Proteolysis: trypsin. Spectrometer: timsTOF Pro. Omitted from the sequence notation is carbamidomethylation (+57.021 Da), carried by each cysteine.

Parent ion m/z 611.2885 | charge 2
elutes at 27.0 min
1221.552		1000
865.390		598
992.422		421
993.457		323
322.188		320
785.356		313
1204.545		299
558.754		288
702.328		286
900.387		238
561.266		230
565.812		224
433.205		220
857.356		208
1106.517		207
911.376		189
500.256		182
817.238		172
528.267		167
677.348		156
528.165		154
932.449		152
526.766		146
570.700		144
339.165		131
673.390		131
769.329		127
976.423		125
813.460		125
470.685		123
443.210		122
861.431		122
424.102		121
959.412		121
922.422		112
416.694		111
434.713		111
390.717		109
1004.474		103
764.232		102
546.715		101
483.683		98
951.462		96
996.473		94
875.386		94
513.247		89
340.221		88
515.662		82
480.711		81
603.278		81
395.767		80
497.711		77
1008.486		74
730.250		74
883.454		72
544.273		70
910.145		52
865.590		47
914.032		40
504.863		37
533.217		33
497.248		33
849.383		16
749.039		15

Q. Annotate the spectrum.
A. 322.188 y2, 339.165 b3-H2O, 433.205 y6++, 702.328 y5, 785.356 b6, 865.390 y6, 900.387 b7, 976.423 y7-NH3, 993.457 y7, 1106.517 y8

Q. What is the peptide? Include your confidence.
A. DLQYHQDFR, probability 98%